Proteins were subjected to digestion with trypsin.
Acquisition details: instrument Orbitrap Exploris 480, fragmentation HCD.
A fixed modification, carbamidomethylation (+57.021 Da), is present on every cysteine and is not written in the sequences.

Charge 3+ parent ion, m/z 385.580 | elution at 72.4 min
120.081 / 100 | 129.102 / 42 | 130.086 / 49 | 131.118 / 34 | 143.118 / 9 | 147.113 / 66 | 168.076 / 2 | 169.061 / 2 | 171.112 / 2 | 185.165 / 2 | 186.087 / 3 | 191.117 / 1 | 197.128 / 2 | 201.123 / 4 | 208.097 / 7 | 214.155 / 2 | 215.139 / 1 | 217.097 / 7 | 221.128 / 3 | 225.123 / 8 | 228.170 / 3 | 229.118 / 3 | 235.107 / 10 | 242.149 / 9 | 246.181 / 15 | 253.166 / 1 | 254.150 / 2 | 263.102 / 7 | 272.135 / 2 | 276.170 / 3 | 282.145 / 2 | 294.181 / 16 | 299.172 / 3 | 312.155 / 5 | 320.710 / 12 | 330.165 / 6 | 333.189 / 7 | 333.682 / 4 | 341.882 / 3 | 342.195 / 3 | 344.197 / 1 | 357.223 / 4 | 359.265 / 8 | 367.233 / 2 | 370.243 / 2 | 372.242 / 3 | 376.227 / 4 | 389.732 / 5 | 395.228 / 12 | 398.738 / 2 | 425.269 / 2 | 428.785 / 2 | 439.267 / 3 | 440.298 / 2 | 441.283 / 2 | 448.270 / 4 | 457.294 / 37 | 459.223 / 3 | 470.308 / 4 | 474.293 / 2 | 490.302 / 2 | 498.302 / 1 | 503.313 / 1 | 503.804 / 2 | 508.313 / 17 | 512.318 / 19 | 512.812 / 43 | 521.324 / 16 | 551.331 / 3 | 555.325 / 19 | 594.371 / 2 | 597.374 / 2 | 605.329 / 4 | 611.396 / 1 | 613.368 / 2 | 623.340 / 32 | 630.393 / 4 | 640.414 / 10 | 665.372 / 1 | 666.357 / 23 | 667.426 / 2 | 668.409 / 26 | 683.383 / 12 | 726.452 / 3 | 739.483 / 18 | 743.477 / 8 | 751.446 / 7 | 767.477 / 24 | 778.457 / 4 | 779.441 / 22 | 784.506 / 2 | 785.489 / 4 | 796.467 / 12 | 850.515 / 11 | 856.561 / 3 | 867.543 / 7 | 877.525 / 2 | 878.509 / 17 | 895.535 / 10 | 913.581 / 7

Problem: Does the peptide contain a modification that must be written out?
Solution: No, there is none to report.

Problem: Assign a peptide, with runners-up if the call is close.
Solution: LQGLLRDIVK, near certain, 99%

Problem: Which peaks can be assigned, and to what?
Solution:
147.113: y1
246.181: y2
359.265: y3
474.293: y4
630.393: y5
743.477: y6
372.242: y6 2+
856.561: y7
428.785: y7 2+
913.581: y8
457.294: y8 2+
521.324: y9 2+
242.149: b2
299.172: b3
796.467: b7
398.738: b7 2+
129.102: y1-H2O
130.086: y1-NH3
228.170: y2-H2O
613.368: y5-NH3
726.452: y6-NH3
512.318: y9-H2O 2+
512.812: y9-NH3 2+
225.123: b2-NH3
282.145: b3-NH3
395.228: b4-NH3
508.313: b5-NH3
778.457: b7-H2O
779.441: b7-NH3
389.732: b7-H2O 2+
214.155: a2
440.298: internal GLLR
498.302: internal LLRD

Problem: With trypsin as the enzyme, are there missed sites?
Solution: 1: after R6.